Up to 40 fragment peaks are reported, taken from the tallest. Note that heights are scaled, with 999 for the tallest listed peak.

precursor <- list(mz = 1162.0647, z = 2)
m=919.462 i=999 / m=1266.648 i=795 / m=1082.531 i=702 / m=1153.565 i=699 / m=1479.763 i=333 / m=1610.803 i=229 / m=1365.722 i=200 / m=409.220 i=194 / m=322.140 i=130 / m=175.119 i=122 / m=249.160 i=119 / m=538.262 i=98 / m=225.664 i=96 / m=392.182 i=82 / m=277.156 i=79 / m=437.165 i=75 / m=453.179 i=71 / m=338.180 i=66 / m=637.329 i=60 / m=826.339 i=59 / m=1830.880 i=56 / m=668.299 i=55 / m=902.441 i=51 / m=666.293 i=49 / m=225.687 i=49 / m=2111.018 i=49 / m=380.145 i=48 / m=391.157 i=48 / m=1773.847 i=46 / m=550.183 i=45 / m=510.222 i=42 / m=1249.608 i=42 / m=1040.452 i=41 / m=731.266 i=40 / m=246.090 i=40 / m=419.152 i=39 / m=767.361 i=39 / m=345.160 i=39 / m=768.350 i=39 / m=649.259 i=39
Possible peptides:
1. LYDTGYMNVLAYPNAVEAYR [99%]
Modifications: none
Calculated monoisotopic mass: 2322.0991 Da
Error: +6.8 ppm
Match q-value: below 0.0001
From protein: ABC transporter substrate-binding protein (OGH68_27020, A0ABY6IFP2)
Position in protein: 530-549
Fragment ions: y1+ 175.12 | int. MN 246.09 | a2+ 249.16 | b2+ 277.16 | int. TGY 322.14 | y2+ 338.18 | int. MNV 345.16 | int. YDT 380.15 | b3+ 392.18 | y3+ 409.22 | int. YDTG 437.17 | int. TGYM 453.18 | y4+ 538.26 | y5+ 637.33 | b7-H2O+ 826.34 | y8-NH3+ 902.44 | y8+ 919.46 | b9-NH3+ 1040.45 | y9+ 1082.53 | y10+ 1153.57 | y11-NH3+ 1249.61 | y11+ 1266.65 | y12+ 1365.72 | y13+ 1479.76 | y14+ 1610.80 | y15+ 1773.85 | y16+ 1830.88

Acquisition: The sample derives from Streptomyces peucetius subsp. caesius. The sample was digested using trypsin. Instrument: Q Exactive HF; fragmentation: HCD.